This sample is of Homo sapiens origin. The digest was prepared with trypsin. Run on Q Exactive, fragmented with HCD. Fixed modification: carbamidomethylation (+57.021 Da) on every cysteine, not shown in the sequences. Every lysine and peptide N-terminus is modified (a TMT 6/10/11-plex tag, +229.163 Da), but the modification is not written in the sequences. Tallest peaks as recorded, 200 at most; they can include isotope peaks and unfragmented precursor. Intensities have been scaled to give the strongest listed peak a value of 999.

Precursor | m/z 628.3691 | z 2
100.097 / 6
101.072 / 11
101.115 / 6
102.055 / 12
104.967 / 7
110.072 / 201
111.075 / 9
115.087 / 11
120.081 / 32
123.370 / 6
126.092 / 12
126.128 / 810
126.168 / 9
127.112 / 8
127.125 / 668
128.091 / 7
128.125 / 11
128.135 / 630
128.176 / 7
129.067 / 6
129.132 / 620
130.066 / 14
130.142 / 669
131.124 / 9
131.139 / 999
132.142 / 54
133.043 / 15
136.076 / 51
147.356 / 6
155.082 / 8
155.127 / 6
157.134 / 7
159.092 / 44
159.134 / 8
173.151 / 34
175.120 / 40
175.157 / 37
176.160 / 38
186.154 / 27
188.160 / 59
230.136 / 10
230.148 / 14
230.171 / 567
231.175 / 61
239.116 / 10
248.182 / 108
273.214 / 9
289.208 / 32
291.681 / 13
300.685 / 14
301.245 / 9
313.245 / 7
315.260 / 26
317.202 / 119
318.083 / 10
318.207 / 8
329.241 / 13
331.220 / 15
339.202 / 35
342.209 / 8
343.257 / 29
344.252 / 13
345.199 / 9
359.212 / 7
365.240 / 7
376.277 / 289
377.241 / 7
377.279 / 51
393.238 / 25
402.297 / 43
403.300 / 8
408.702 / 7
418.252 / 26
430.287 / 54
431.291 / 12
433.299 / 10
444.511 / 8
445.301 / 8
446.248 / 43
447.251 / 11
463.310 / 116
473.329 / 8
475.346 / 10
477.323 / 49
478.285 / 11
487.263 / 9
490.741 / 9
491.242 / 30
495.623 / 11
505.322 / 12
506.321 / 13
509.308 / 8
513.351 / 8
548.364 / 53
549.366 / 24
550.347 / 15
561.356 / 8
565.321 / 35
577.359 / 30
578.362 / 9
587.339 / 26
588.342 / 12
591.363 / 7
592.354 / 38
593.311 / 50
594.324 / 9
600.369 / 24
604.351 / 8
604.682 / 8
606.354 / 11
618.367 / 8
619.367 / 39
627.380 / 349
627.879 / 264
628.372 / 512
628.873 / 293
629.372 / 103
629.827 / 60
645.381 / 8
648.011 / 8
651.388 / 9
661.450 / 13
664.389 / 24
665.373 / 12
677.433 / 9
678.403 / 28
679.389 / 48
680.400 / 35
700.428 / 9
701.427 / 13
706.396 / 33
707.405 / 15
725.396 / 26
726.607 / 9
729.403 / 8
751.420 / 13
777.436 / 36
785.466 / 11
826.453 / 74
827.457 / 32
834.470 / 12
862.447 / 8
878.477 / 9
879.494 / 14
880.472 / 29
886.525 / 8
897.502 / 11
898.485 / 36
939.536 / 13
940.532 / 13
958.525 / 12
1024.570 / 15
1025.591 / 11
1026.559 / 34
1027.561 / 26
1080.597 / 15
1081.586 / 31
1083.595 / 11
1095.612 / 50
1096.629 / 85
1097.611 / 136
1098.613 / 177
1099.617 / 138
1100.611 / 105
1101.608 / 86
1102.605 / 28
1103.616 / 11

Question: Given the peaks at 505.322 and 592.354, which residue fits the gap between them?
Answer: Observed 87.032, residue mass 87.032, matched to serine (S).

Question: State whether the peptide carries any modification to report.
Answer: No reportable modification.

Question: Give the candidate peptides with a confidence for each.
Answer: SIFSSEK, probability 99%

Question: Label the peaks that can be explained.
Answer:
immonium E: 102.055
immonium F: 120.081
reporter: 126.128
reporter: 127.125
reporter: 128.125
reporter: 128.135
reporter: 129.132
reporter: 130.142
reporter: 131.139
reporter isotope: 132.142
cleaved tag: 230.171
cleaved tag isotope: 231.175
a1: 289.208
b1: 317.202
b1 isotope: 318.207
y1: 376.277
y1 isotope: 377.279
a2: 402.297
a2 isotope: 403.300
b2: 430.287
b2 isotope: 431.291
y2: 505.322
b3: 577.359
b3 isotope: 578.362
y3: 592.354
p-H2O^2+: 619.367
p^2+: 628.372
p^2+ isotope: 628.873
p^2+ 2nd isotope: 629.372
b4: 664.389
y4: 679.389
b5: 751.420
y5: 826.453
y5 isotope: 827.457
b6-H2O: 862.447
b6: 880.472
y6: 939.536
y6 isotope: 940.532